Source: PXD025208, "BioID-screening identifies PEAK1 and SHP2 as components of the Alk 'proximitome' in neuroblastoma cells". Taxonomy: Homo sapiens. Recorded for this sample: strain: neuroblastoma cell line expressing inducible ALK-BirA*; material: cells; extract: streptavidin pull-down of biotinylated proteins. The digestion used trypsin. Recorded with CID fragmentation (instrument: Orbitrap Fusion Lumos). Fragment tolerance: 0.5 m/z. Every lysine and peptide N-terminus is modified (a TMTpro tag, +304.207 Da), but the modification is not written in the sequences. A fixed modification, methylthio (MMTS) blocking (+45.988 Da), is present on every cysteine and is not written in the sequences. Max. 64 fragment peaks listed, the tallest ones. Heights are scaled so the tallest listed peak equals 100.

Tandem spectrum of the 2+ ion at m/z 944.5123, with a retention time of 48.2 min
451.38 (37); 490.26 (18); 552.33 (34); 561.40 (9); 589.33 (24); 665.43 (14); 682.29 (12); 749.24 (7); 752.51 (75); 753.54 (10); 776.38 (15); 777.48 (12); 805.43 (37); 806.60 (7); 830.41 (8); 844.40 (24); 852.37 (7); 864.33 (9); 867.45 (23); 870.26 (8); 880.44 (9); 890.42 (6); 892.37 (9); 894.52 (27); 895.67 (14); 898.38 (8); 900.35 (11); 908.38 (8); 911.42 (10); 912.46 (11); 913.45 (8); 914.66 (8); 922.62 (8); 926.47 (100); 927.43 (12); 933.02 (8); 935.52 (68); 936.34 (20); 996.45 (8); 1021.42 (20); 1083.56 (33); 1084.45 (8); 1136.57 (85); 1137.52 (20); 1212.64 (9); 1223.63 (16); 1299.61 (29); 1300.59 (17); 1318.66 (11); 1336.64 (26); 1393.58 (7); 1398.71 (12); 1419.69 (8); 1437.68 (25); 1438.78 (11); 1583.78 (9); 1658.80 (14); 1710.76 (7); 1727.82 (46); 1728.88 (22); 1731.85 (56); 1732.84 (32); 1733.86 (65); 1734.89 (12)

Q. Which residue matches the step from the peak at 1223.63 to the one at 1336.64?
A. A residue mass of 113.08, that of leucine or isoleucine (L/I), matches the observed gap of 113.01.

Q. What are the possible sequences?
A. GQVSESEDSITK
Confidence in the match: near certain
Competing matches: none

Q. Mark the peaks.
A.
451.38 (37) y1; 490.26 (18) b2; 552.33 (34) y2; 561.40 (9) a3; 589.33 (24) b3; 665.43 (14) y3; 682.29 (12) n/a; 749.24 (7) n/a; 752.51 (75) y4; 753.54 (10) y4 13C; 776.38 (15) n/a; 777.48 (12) n/a; 805.43 (37) b5; 806.60 (7) b5 13C; 830.41 (8) n/a; 844.40 (24) n/a; 852.37 (7) n/a; 864.33 (9) n/a; 867.45 (23) y5; 870.26 (8) n/a; 880.44 (9) n/a; 890.42 (6) n/a; 892.37 (9) b6; 894.52 (27) n/a; 895.67 (14) n/a; 898.38 (8) n/a; 900.35 (11) n/a; 908.38 (8) n/a; 911.42 (10) n/a; 912.46 (11) n/a; 913.45 (8) n/a; 914.66 (8) n/a; 922.62 (8) n/a; 926.47 (100) n/a; 927.43 (12) n/a; 933.02 (8) n/a; 935.52 (68) prec-H2O^2; 936.34 (20) n/a; 996.45 (8) y6; 1021.42 (20) b7; 1083.56 (33) y7; 1084.45 (8) y7 13C; 1136.57 (85) b8; 1137.52 (20) b8 13C; 1212.64 (9) y8; 1223.63 (16) b9; 1299.61 (29) y9; 1300.59 (17) y9 13C; 1318.66 (11) b10-H2O; 1336.64 (26) b10; 1393.58 (7) n/a; 1398.71 (12) y10; 1419.69 (8) b11-H2O; 1437.68 (25) b11; 1438.78 (11) b11 13C; 1583.78 (9) n/a; 1658.80 (14) n/a; 1710.76 (7) n/a; 1727.82 (46) n/a; 1728.88 (22) n/a; 1731.85 (56) n/a; 1732.84 (32) n/a; 1733.86 (65) n/a; 1734.89 (12) n/a

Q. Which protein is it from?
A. Chromosome-associated kinesin KIF4A (KIF4A, O95239), residues 807 to 818.

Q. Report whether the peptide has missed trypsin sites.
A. Count: 0.

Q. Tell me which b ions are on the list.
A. b2, b3, b5, b6, b7, b8, b9, b10 and b11.

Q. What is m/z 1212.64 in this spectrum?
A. For m/z 1212.64, the assignment is y8: the last 8 residues (ESEDSITK), charge 1+.